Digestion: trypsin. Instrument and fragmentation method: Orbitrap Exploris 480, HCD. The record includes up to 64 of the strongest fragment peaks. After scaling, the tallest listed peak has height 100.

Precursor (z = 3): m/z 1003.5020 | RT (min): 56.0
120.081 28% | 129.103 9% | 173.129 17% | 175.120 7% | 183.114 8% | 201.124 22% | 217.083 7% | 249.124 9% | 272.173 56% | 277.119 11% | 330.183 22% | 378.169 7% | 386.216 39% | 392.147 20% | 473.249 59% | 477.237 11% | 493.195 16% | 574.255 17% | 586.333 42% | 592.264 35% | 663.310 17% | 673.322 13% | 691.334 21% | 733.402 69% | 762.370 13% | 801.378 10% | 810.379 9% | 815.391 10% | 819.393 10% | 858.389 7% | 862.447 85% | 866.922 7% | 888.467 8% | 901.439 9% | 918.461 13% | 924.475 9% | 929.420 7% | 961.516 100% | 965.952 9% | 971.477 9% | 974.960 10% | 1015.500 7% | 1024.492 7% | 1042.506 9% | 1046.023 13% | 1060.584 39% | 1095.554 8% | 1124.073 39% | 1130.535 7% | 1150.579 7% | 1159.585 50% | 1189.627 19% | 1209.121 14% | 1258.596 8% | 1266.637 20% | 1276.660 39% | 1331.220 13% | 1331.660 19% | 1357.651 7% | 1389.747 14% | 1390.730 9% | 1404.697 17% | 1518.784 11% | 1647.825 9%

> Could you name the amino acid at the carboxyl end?
R, that is, arginine.

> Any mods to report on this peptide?
None.

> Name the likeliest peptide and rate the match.
VTFEDVAGVDEAKEELSEVVEFLSNPR
Confidence: 99%

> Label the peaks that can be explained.
120.081 immonium F, 173.129 a2, 175.120 y1, 183.114 b2-H2O, 201.124 b2, 217.083 internal SE, 249.124 internal TF, 272.173 y2, 277.119 internal FE, 330.183 b3-H2O, 378.169 internal TFE, 386.216 y3, 392.147 internal FED, 473.249 y4, 477.237 b4, 493.195 internal TFED, 574.255 b5-H2O, 586.333 y5, 592.264 b5, 673.322 b6-H2O, 691.334 b6, 733.402 y6, 762.370 b7, 801.378 b8-H2O, 810.379 b15^2, 819.393 b8, 862.447 y7, 866.922 b16^2, 888.467 y15^2, 901.439 b17-H2O^2, 918.461 b9, 961.516 y8, 965.952 b18-H2O^2, 974.960 b18^2, 1024.492 b19^2, 1046.023 y18^2, 1060.584 y9, 1095.554 y19^2, 1124.073 y20^2, 1150.579 y21-H2O^2, 1159.585 y21^2, 1189.627 y10, 1209.121 y22^2, 1266.637 y23^2, 1276.660 y11, 1389.747 y12, 1404.697 y25^2, 1518.784 y13, 1647.825 y14

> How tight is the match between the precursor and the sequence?
The calculated m/z is 1003.4960, so the error is +6.0 ppm.